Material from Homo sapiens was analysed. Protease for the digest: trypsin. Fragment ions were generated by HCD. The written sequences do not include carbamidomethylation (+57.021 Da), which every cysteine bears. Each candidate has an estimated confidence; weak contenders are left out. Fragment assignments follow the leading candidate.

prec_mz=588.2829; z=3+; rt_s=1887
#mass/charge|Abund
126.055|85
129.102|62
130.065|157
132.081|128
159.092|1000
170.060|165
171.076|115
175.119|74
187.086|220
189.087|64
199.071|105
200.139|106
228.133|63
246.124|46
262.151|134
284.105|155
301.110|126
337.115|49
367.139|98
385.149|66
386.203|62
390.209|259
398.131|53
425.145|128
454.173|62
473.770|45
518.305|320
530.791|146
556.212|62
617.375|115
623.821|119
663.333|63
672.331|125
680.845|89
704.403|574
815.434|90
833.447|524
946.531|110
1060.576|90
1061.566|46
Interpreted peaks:
159.092	immonium W
704.403	y6
833.447	y7
518.305	y4
390.209	y3
530.791	y9++
262.151	y2
672.331	y12-NH3++
623.821	y11++
617.375	y5
946.531	y8
200.139	internal-NI-CO
199.071	b2-H2O
815.434	y7-H2O
1060.576	y9
680.845	y12++
175.119	y1
385.149	b3-H2O
189.087	a2
228.133	internal-NI
556.212	b5-H2O
473.770	y8++
Peptide call: ESWNGENIESVKQSR - high, 99%
PTMs: none
Formula: C73H115N23O28
Calculated mass: 1761.8282 Da
Share of listed intensity explained: 70%
Bond coverage: 11 of 14
Protein match: Aurora kinase A- and ninein-interacting protein (AUNIP, Q9H7T9)
Order taken from the database: E1-W3, G5-E6